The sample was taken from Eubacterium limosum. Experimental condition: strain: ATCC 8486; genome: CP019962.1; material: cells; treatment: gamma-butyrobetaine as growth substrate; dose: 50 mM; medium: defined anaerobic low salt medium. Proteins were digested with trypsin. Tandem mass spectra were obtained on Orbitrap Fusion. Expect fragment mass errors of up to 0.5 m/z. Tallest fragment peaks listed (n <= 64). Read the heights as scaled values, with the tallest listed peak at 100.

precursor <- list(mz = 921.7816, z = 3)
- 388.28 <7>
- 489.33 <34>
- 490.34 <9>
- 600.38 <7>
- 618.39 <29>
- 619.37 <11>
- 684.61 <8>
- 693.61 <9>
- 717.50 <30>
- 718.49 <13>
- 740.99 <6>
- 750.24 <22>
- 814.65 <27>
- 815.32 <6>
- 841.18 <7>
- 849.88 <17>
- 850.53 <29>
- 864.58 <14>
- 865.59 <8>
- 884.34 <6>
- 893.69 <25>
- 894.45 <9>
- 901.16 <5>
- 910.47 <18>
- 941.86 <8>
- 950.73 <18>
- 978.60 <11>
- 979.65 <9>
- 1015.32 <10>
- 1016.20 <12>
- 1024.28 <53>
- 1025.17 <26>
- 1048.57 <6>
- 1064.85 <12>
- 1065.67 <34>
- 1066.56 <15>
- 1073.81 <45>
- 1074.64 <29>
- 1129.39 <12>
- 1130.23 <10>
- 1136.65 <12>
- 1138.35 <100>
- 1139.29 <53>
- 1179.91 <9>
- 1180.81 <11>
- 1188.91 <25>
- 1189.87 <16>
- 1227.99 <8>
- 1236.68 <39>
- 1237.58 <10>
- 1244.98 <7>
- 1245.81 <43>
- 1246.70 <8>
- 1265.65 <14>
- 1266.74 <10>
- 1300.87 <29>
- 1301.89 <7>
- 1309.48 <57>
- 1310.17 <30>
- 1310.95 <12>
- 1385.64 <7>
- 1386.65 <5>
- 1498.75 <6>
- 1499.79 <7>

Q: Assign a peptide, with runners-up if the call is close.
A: GMAWLDTGTHDSLIEASNFVETIQK
Confidence in the match: 99%

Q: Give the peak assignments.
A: 1138.35 (b21++), 1309.48 (b24++), 1024.28 (b19++), 1073.81 (b20++), 1065.67 (y9), 489.33 (y4), 717.50 (y6), 618.39 (y5), 814.65 (b15++), 1188.91 (b22++), 893.69 (b17++), 750.24 (b14++), 950.73 (b18++), 849.88 (b16++), 1066.56 (y9 M+1), 864.58 (y7), 1265.65 (y11), 718.49 (y6 M+1), 1136.65 (y10), 978.60 (y8), 619.37 (y5 M+1), 1266.74 (y11 M+1), 693.61 (b13++), 490.34 (y4 M+1), 865.59 (y7 M+1), 684.61 (b13-H2O++), 388.28 (y3), 1244.98 (b23++), 841.18 (b16-H2O++), 600.38 (y5-H2O), 1385.64 (b13), 740.99 (b14-H2O++), 1048.57 (y9-NH3), 1498.75 (b14), 1386.65 (b13 M+1)

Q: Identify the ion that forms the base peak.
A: What appears at m/z 1138.35 is b21++, namely the first 21 residues (GMAWLDTGTHDSLIEASNFVE), charge 2+.

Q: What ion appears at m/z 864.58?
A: That's y7 at m/z 864.58, in other words the last 7 residues (FVETIQK), charge 1+.

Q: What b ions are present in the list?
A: b13, b14, b15, b16, b17, b18, b19, b20, b21, b22, b23 and b24.

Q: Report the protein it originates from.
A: Glucose-1-phosphate thymidylyltransferase (rfbA, A0AAC9QTH1), residues 218 to 242.